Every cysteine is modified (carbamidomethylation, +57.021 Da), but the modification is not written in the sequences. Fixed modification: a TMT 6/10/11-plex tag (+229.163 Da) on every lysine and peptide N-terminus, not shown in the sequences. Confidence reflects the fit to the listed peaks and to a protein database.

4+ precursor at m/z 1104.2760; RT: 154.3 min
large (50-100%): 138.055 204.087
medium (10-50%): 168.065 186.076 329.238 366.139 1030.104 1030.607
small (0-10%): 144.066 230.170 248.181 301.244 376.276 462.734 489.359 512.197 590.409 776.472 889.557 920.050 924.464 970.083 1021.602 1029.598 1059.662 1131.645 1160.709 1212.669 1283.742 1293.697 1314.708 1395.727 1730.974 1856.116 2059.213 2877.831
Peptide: VPGNVTAVLGETLK, glycosylated (about 2556 Da of glycan, composition uncertain), taking the precursor as the M+2 isotope peak (0.90)
Neutral mass: 4413.075 Da
Fragment ions: 376.276: y1 | 489.359: y2 | 590.409: y3 | 776.472: y5 | 889.557: y6 | 1059.662: y8 | 1160.709: y9 | 329.238: b1 | 301.244: a1 | 138.055: HexNAc fragment oxonium | 144.066: HexNAc fragment oxonium | 168.065: HexNAc-2H2O oxonium | 186.076: HexNAc-H2O oxonium | 204.087: HexNAc oxonium | 366.139: HexHexNAc oxonium | 1030.104: Y1++ | 1131.645: Y2++ | 1212.669: Y3++ | 1293.697: Y4++ | 1856.116: Y0 | 2059.213: Y1 | 230.170: whole tag | 1030.607: Y1++ 13C

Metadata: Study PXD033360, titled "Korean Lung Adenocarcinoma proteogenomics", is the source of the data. The material is from Homo sapiens. Conditions of this sample: material: lung tissue; clinical group: never-smoker lung adenocarcinoma without EGFR or ALK alteration; extract: tryptic peptides, high-pH reversed-phase fraction, global proteome; fraction: 5. The proteins underwent trypsin digestion. Measured on Q Exactive (HCD).